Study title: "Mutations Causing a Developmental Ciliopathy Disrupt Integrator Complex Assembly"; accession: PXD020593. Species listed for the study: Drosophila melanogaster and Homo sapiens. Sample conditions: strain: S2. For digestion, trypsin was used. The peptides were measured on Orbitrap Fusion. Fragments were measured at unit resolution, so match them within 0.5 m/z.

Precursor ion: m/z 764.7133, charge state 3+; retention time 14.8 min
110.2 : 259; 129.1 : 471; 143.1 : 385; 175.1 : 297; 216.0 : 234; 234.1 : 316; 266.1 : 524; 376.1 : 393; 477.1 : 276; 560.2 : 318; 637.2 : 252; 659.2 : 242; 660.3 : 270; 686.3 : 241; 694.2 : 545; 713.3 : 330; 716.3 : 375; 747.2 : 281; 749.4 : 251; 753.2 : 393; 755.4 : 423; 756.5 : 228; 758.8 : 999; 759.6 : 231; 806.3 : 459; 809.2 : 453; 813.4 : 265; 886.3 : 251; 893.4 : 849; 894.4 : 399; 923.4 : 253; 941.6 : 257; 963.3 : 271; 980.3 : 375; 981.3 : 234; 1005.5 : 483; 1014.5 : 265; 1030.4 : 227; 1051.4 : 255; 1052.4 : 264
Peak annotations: y1 175.1, b2 266.1, y3 376.1, y5 560.2, y6 659.2, y12^2 694.2, precursor-H2O^3 758.8, y7 806.3, y14-NH3^2 or y14-H2O^2 813.4, y15^2 886.3, y8 893.4, y8 iso1 894.4, y17^2 1014.5, y9 1030.4
Top candidate: HQQQQQQELNHSFVAISNR (confidence 0.99)
Mods: none
Molecular formula: C96H150N34O32
Monoisotopic mass: 2291.1155 Da
Bond coverage: 10 of 18
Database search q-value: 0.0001
Protein match: Activated Cdc42 kinase Ack (Ack, Q9VZI2)
Position in protein: 879-897
Organism: Drosophila melanogaster
Precursor neutral mass: 2291.118 Da
Stretches of unproven order: H1-Q2, E8-N10, A15-I16, S17-N18